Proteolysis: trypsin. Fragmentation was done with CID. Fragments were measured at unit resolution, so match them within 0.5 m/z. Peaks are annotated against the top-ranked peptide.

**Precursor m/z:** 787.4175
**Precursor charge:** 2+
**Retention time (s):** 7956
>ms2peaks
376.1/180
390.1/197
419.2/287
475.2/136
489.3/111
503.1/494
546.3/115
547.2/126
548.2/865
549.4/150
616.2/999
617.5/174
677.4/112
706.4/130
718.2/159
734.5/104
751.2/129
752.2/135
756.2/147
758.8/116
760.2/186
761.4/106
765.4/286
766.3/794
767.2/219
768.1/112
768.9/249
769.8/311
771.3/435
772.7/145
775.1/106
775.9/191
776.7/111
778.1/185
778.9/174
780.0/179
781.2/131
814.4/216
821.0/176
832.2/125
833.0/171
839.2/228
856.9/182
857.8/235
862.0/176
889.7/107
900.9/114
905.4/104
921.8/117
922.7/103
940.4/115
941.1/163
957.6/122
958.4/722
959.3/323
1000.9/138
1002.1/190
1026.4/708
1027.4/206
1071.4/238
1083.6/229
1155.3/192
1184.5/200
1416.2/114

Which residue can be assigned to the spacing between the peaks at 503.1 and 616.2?
The step is 113.1; leucine or isoleucine (L/I) has residue mass 113.1 and matches it.

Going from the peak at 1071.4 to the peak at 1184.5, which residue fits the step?
Subtraction gives 113.1, which matches the residue mass of leucine or isoleucine (L/I) (113.1).

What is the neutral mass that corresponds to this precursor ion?
1572.820 Da, from (m/z − 1.00728) × 2.

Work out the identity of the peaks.
y(3) +FPR 419.2
y(4) +E 548.2
y(6) +PD 760.2
y(8) +PT 958.4
y(9) +L 1071.4
y(10) +L 1184.5
b(1) +[TMT6plex]-C[Carbamidomethyl] 390.1
b(2) +L 503.1
b(3) +L 616.2
b(5) +PT 814.4
b(7) +PD 1026.4
y(8)-H2O 940.4
a(2) 475.2
y(4) M+1 549.4
y(6) M+1 761.4
y(8) M+1 959.3
b(7) M+1 1027.4

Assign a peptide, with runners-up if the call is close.
* [TMT6plex]-C[Carbamidomethyl]LLPTPDEFPR (confidence 0.99)

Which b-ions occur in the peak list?
b1, b2, b3, b5 and b7.

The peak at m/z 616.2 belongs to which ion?
What appears at m/z 616.2 is b(3), namely the first 3 residues (CLL), charge 1+.

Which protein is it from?
pre-mRNA 3' end processing protein WDR33 (Wdr33, Q8K4P0, Mus musculus), residues 1156 to 1166.